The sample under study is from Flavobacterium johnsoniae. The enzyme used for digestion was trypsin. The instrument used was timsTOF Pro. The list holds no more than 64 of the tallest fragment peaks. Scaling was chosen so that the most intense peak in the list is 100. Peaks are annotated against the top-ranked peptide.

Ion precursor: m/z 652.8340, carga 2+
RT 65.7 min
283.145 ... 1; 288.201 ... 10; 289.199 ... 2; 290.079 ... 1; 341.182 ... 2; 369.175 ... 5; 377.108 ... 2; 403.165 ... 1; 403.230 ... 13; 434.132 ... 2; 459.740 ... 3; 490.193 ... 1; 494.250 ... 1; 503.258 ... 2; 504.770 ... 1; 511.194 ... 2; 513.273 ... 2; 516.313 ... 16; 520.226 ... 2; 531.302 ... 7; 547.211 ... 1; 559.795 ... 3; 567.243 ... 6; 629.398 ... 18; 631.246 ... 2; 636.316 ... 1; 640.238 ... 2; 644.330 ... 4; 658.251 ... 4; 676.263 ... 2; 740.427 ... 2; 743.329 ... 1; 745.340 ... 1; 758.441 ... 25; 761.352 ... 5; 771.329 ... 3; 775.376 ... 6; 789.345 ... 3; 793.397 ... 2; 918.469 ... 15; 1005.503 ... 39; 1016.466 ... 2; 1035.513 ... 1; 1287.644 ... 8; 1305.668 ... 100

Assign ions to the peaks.
288.201: y(2)+ +LR | 403.230: y(3)+ +D | 516.313: y(4)+ +I | 629.398: y(5)+ +I | 758.441: y(6)+ +E | 918.469: y(7)+ +C[+57.0215] | 459.740: y(7)++ | 1005.503: y(8)+ +S | 503.258: y(8)++ | 559.795: y(9)++ +I | 676.263: b(6)+ | 789.345: b(7)+ +I | 740.427: y(6)-H2O+ | 494.250: y(8)-H2O++ | 369.175: b(4)-H2O+ | 658.251: b(6)-H2O+ | 771.329: b(7)-H2O+ | 761.352: a(7)+ | 290.079: int C[+57.0215]E | 403.165: int C[+57.0215]EI | 490.193: int ISC[+57.0215]E

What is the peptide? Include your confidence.
EGISC[+57.0215]EIIDLR (confident, 99%)

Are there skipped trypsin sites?
Zero.